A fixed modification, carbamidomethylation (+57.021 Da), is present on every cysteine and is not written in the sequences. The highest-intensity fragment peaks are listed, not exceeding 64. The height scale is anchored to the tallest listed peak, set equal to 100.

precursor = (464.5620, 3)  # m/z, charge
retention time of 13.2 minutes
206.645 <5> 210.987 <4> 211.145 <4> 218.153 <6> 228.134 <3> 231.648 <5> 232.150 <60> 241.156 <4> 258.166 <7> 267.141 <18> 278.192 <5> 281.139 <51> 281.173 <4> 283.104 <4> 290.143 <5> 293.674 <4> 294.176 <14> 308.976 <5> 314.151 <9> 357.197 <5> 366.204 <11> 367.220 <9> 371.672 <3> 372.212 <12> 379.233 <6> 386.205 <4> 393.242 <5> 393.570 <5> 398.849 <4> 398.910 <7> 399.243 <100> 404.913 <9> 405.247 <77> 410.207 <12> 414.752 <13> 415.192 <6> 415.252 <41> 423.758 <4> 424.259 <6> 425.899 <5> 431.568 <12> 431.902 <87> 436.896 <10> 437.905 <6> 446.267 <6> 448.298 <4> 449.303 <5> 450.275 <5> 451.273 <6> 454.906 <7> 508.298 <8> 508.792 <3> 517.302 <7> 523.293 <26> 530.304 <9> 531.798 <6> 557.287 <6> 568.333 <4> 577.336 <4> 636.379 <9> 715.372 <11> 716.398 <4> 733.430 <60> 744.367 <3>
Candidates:
#1 R[Label:13C(6)]S[Phospho]R[Label:13C(6)]S[Phospho]PLLNDR[Label:13C(6)] [99%]
PTMs: a heavy SILAC label on R1, phosphorylation on S2, a heavy SILAC label on R3, phosphorylation on S4 and a heavy SILAC label on R10
Formula: C31[13C]18H90N20O22P2
Calculated monoisotopic mass: 1390.6618 Da
Share of listed intensity explained: 38%
Taxon: Homo sapiens
Fragment assignments:
232.150  b_2-H3PO4+
281.139  b_4-H3PO4++
367.220  y_6++
386.205  b_6-H3PO4++
410.207  y_3+
431.902  prec-H3PO4+++
523.293  y_4+
557.287  b_9-H3PO4++
636.379  y_5+
716.398  y_6-NH3+
733.430  y_6+

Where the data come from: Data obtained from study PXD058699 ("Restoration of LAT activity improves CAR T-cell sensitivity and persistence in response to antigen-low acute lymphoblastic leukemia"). Sample from Homo sapiens. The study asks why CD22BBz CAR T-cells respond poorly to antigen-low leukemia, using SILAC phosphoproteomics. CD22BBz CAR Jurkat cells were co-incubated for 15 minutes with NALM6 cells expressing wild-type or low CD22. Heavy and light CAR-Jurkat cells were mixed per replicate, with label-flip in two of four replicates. Proteins were digested with trypsin. Instrument: Q Exactive HF-X (fragmentation by HCD).